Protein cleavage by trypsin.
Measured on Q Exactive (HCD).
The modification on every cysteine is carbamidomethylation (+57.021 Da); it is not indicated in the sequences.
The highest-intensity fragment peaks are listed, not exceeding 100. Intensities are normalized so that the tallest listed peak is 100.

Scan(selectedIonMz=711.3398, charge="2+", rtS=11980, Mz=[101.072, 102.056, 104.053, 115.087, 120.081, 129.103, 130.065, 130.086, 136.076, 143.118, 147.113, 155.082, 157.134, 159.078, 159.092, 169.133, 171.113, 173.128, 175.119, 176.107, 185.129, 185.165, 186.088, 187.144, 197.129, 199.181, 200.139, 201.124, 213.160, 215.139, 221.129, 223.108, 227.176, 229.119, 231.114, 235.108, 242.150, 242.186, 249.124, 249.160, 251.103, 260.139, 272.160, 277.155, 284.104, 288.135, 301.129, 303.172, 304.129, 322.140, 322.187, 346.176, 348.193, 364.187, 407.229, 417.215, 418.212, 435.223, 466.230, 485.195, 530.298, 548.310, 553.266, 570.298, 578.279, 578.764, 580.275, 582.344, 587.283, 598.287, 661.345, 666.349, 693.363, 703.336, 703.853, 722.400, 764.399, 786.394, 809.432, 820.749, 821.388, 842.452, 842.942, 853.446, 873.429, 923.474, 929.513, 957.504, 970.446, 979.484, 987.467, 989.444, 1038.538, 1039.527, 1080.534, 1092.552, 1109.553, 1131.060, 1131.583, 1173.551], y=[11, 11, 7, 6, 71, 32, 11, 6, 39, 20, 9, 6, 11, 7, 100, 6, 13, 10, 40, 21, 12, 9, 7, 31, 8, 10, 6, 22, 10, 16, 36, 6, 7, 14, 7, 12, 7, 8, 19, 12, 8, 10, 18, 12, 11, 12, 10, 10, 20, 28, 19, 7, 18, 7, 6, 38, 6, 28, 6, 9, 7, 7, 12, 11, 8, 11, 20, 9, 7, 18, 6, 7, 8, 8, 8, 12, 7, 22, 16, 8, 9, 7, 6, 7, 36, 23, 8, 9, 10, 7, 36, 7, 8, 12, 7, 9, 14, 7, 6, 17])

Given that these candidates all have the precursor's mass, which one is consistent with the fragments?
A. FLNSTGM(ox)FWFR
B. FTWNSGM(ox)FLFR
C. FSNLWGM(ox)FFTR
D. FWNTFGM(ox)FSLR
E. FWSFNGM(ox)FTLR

Which one? B, FTWNSGM(ox)FLFR. Matched b and y ion counts: 2 for A, 9 for B, 3 for C, 2 for D and 1 for E.

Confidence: high, 99%
Peaks accounted for: immonium M at 104.053, immonium F at 120.081, immonium W at 159.092, y1 at 175.119, a2 at 221.129, b2-18 at 231.114, b2 at 249.124, y2 at 322.187, y9-18^2 at 578.279, y9-17^2 at 578.764, y4 at 582.344, y9^2 at 587.283, y6-64 at 722.400, y6 at 786.394, y7-64 at 809.432, y7 at 873.429, y8-64 at 923.474, y8-17 at 970.446, y8 at 987.467, y9-64 at 1109.553, y9 at 1173.551